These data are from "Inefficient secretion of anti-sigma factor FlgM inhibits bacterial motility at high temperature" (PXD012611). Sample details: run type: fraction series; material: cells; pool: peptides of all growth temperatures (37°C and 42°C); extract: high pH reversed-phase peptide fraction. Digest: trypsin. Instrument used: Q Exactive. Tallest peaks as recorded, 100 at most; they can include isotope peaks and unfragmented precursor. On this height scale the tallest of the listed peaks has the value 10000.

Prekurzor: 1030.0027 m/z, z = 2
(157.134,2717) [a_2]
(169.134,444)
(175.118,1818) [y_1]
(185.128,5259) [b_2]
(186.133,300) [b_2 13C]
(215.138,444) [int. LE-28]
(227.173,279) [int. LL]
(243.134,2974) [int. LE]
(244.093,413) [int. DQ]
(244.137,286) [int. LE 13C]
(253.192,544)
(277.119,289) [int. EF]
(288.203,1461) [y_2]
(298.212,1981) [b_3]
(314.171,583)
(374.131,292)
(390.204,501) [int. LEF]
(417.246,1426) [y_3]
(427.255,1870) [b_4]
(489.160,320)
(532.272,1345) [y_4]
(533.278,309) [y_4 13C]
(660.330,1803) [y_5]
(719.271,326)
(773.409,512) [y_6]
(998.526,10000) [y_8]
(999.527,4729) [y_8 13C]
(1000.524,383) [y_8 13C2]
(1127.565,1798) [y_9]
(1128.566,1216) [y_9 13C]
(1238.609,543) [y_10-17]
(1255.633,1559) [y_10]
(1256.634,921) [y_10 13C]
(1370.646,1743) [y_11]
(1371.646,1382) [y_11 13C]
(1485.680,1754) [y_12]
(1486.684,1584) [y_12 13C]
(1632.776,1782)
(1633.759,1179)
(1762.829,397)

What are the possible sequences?
1. ALLEFDDQEPQLQN[+0.9840]EIR	98%